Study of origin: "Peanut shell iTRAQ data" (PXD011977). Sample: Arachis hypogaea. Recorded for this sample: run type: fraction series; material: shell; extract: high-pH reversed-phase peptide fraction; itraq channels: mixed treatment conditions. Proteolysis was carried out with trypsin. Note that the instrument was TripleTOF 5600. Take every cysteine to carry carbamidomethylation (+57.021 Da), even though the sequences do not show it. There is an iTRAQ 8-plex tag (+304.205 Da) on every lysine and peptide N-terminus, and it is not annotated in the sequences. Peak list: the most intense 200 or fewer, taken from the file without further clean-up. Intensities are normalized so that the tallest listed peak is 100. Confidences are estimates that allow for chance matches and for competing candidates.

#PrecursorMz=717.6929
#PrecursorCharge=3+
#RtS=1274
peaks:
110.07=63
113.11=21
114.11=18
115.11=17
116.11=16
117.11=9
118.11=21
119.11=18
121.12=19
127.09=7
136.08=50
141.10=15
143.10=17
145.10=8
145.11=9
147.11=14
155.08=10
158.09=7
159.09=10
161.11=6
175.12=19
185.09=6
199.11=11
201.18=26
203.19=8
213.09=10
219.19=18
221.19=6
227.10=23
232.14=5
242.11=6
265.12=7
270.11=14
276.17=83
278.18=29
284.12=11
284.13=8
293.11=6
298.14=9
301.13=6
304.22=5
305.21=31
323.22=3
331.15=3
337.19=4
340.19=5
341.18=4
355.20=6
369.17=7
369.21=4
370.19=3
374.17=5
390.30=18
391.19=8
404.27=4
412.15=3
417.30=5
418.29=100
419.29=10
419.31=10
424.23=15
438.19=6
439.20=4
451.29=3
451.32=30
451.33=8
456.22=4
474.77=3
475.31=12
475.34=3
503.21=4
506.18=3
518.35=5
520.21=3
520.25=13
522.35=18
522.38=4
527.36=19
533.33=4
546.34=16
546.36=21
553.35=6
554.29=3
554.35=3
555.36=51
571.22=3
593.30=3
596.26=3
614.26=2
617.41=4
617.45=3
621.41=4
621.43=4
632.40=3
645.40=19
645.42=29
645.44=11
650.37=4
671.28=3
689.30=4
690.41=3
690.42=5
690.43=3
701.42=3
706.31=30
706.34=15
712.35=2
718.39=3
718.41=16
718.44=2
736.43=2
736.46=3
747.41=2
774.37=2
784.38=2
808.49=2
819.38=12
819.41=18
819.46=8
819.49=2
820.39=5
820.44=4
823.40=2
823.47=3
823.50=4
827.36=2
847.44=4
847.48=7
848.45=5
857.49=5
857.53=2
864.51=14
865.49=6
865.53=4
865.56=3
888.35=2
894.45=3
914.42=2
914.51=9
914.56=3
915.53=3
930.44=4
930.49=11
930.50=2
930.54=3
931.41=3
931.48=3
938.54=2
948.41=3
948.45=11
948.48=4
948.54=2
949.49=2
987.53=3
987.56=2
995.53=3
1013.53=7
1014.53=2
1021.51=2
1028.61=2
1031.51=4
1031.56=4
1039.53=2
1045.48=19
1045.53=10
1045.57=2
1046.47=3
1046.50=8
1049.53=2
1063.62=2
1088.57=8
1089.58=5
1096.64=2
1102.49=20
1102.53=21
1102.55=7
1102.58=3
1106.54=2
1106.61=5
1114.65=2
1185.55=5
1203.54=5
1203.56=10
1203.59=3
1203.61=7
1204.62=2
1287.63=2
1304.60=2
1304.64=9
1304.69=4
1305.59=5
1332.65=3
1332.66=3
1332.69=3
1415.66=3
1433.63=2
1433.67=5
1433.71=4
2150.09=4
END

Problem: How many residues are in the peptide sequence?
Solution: Number of residues: 15.

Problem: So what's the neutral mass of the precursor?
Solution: The m/z less the proton mass (1.00728), all multiplied by 3, is 2150.057 Da.

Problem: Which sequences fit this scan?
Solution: IHYETTGPEIWEDTR
Confidence: 0.99

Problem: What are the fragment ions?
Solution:
ion	m/z
y1	175.12
y2	276.17
y3	391.19
y4	520.25
y5	706.31
y6	819.41
y7	948.45
y8	1045.48
y9	1102.53
y10	1203.56
y11	1304.60
y12	1433.67
b1	418.29
b2	555.36
b2^2	278.18
b4^2	424.23
b8	1203.61
b9	1332.66
y1-NH3	158.09
y4-NH3	503.21
y5-NH3	689.30
y7-H2O	930.44
y7-NH3	931.41
y10-H2O	1185.55
y12-H2O	1415.66
b5-H2O	930.49
b6-H2O	1031.56
b7-H2O	1088.57
b8-H2O^2	593.30
a1	390.30
a2	527.36
a3	690.42
internal GP-CO	127.09
internal GP	155.08
internal PE-CO	199.11
internal PE	227.10
internal YE-CO	265.12
internal YE	293.11
internal HY	301.13
internal PEI	340.19
Imm-H	110.07
Imm-Y	136.08
Imm-W	159.09
reporter	113.11
reporter	114.11
reporter	115.11
reporter	116.11
reporter	117.11
reporter	118.11
reporter	119.11
reporter	121.12
b7-H2O M+1	1089.58
b8 M+1	1204.62

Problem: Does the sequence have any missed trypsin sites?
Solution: No missed sites.

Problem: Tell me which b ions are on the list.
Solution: b1, b2, b4, b8 and b9.

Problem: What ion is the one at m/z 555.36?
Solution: That peak, m/z 555.36, is b2: the first 2 residues (IH), charge 1+.